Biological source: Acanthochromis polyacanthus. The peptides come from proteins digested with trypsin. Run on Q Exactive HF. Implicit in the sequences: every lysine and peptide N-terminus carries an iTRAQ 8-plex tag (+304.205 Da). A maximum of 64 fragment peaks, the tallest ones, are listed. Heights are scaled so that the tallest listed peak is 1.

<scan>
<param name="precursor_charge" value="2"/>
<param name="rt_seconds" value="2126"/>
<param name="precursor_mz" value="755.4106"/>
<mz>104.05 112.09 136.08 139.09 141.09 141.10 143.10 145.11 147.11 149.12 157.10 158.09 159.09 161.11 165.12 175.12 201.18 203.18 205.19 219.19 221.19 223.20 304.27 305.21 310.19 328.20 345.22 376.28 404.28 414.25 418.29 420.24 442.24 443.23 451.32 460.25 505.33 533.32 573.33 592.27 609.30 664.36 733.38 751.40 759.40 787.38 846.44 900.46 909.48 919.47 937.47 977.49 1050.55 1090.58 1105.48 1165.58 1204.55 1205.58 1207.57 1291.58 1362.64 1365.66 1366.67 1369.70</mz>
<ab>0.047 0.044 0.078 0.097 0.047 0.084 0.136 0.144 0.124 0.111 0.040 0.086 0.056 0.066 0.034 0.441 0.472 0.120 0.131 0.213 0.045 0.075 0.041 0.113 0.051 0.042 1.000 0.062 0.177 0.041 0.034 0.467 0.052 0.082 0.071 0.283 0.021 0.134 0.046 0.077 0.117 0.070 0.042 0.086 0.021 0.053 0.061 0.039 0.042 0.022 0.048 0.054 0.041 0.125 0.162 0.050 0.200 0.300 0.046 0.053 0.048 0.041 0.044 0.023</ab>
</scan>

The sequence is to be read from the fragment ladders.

The neutral mass is 1508.807 Da for the 2+ precursor at m/z 755.4106.

Beginning at water plus a proton (19.018), read the y ions from the C-terminus:
y1 175.12: +156.10 = R
y3 345.22: +170.10 = maybe A + V, or G + L/I; order not shown
y4 460.25: +115.03 = perhaps D
y5 573.33: +113.08 = L/I
y6 759.40: +186.07 = W
y7 846.44: +87.04 = S
y8 977.49: +131.05 = M
y9 1090.58: +113.09 = L/I
The last y ion falls 419.23 short of MH+, which corresponds to D with the terminal +304.21

b series, N-terminal end first, starting from the mass of a proton (1.007):
b1 420.24: +419.23 = D with the terminal +304.21
b2 533.32: +113.08 = L/I
b3 664.36: +131.04 = M
b4 751.40: +87.04 = S
b5 937.47: +186.07 = W
b6 1050.55: +113.08 = L/I
b7 1165.58: +115.03 = perhaps D
Going from the last b ion to the whole peptide (MH+ minus water): 326.22 = a gap (residues unknown)

What the steps support is DLMSWL<115.03><170.10>R; they leave the rest open. L is written for L/I.

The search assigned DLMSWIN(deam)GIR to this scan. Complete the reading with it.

115.03 = N(deam) (calculated 115.027)
170.10 = GI (calculated 170.106)
Peptide mass: 1508.796 Da (calculated).

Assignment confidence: 0.99
Marked peaks: 175.12 -> y(1), 345.22 -> y(3), 460.25 -> y(4), 573.33 -> y(5), 759.40 -> y(6), 846.44 -> y(7), 977.49 -> y(8), 1090.58 -> y(9), 420.24 -> b(1), 533.32 -> b(2), 664.36 -> b(3), 751.40 -> b(4), 937.47 -> b(5), 1050.55 -> b(6), 1165.58 -> b(7), 158.09 -> y(1)-17, 328.20 -> y(3)-17, 442.24 -> y(4)-18, 443.23 -> y(4)-17, 733.38 -> b(4)-18, 919.47 -> b(5)-18, 1205.58 -> b(8)-17, 505.33 -> a(2), 909.48 -> a(5), 104.05 -> Imm-M, 112.09 -> Imm-R-17, 159.09 -> Imm-W, 305.21 -> cleaved tag